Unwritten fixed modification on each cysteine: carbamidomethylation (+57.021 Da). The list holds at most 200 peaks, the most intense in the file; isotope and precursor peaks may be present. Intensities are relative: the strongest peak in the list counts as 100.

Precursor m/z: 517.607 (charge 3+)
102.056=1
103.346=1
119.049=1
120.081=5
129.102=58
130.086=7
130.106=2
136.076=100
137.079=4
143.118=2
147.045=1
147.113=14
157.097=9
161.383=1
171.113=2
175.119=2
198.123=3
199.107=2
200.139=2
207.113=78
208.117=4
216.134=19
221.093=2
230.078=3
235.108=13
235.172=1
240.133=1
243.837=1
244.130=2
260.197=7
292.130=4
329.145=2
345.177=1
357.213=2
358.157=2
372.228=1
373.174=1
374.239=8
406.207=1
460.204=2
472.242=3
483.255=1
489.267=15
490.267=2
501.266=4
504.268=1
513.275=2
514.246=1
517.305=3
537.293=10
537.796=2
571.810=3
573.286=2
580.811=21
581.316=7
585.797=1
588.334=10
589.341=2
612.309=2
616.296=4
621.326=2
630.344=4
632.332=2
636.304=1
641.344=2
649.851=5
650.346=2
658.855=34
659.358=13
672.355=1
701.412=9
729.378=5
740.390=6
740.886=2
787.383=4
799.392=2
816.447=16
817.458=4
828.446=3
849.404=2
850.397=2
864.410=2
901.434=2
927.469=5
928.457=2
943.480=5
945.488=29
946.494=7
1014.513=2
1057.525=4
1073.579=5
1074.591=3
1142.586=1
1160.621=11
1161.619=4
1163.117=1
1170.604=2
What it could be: {"AYGVSKEDLVDNLK": "99%"}
Chemical formula: C68H111N17O24; Monoisotopic mass: 1549.7988 Da; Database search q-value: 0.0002; Species: Saccharomyces cerevisiae
Peaks accounted for: 136.08 imm. Y, 207.11 a2, 129.10 y1-H2O, 658.86 y12 2+, 945.49 y8, 580.81 y10 2+, 216.13 internal-SK, 816.45 y7, 489.27 y4, 147.11 y1, 659.36 y12 2+ M+1, 235.11 b2, 1160.62 y10, 588.33 y5, 537.29 y9 2+, 701.41 y6, 157.10 internal-GV, 374.24 y3, 130.09 y1-NH3, 260.20 y2, 946.49 y8 M+1, 581.32 y10 2+ M+1, 740.39 y13 2+, 927.47 y8-H2O, 1073.58 y9, 649.85 y12-H2O 2+, 208.12 a2 M+1, 1161.62 y10 M+1, 292.13 b3, 630.34 y11 2+, 137.08 imm. Y M+1, 472.24 y4-NH3, 230.08 internal-DN, 571.81 y10-H2O 2+, 1074.59 y9 M+1, 198.12 internal-SK-H2O, 357.21 y3-NH3, 244.13 internal-GVS, 329.15 internal-VDN, 460.20 internal-SKED, 850.40 b8, 537.80 y9 2+ M+1, 650.35 y12-H2O 2+ M+1, 740.89 y13 2+ M+1, 221.09 internal-YG, 130.11 y1-H2O M+1, 490.27 y4 M+1, 928.46 y8-NH3, 589.34 y5 M+1, 345.18 internal-SKE, 102.06 imm. E, 373.17 internal-KED

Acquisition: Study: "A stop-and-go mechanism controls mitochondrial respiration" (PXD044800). Sample: Saccharomyces cerevisiae. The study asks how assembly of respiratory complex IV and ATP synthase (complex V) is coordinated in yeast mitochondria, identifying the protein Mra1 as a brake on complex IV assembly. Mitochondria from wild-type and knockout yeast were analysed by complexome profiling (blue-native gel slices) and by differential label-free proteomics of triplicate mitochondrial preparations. Conditions of this sample: material: mitochondria. Protease used: trypsin. MS instrument: Orbitrap Exploris 480.